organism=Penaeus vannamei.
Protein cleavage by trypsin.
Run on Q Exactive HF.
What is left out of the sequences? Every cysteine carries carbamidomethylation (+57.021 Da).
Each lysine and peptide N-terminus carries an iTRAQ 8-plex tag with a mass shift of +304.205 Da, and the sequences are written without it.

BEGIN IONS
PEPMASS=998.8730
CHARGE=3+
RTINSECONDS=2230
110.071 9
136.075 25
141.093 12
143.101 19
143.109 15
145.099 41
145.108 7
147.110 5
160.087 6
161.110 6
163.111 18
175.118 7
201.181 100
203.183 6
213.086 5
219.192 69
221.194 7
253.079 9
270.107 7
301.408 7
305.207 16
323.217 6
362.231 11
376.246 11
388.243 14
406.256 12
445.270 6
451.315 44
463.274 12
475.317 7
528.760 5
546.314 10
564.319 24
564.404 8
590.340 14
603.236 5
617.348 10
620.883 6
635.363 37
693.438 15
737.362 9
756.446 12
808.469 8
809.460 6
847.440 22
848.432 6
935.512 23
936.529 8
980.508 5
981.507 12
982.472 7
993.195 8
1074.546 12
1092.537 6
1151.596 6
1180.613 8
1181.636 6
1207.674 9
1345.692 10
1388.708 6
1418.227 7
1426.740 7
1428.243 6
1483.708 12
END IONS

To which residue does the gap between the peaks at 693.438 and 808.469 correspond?
The gap equals 115.031 and corresponds to aspartate (D), which has a residue mass of 115.027.

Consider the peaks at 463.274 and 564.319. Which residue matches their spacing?
With a residue mass of 101.048, threonine (T) matches the gap of 101.045.

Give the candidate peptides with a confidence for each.
TGTAPDGTSYLDAAEKDEIK (confidence 99%)

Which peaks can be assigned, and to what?
- 451.315: y1
- 564.404: y2
- 693.438: y3
- 808.469: y4
- 620.883: y5²⁺
- 756.446: y8²⁺
- 1180.613: y16²⁺
- 406.256: b1
- 463.274: b2
- 564.319: b3
- 635.363: b4
- 847.440: b6
- 1092.537: b9
- 1483.708: b12
- 1151.596: b17²⁺
- 445.270: b2-H2O
- 546.314: b3-H2O
- 617.348: b4-H2O
- 1074.546: b9-H2O
- 993.195: p-NH3³⁺
- 270.107: internal-PDG
- 136.075: imm(Y)
- 305.207: tag ion

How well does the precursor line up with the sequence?
m/z calculated: 998.8727. Resulting error: +0.3 ppm.